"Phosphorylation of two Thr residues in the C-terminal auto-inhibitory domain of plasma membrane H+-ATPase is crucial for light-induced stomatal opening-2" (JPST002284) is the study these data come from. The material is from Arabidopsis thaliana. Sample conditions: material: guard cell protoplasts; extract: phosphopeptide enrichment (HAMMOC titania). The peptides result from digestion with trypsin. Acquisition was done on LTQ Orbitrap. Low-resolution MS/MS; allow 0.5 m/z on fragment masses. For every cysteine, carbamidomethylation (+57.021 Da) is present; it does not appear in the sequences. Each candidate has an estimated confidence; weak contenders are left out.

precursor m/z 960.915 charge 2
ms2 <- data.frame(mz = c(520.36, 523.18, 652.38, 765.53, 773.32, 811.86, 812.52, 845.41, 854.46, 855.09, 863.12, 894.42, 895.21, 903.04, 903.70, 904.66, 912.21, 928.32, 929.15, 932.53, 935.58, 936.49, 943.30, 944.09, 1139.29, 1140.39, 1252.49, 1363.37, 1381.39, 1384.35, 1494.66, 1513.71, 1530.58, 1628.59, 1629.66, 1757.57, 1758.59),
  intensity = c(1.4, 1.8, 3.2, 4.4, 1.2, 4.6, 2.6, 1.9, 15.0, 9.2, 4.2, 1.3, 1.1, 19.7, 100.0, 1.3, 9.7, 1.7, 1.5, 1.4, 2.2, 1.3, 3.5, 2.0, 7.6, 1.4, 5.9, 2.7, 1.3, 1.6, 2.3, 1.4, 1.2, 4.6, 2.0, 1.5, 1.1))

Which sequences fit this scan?
- QAVKIELGLS[Phospho]S[Phospho]DEDEK	99%

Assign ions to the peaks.
520.36 → y4
1139.29 → y9
1252.49 → y10 +L
1494.66 → y12 +IE
811.86 → y13++ +K
1363.37 → y11-H2O
765.53 → b7-NH3
935.58 → b9-NH3
1628.59 → b14-NH3
912.21 → precursor-H3PO4++
936.49 → b9-NH3 iso1
1140.39 → y9 iso1
1629.66 → b14-NH3 iso1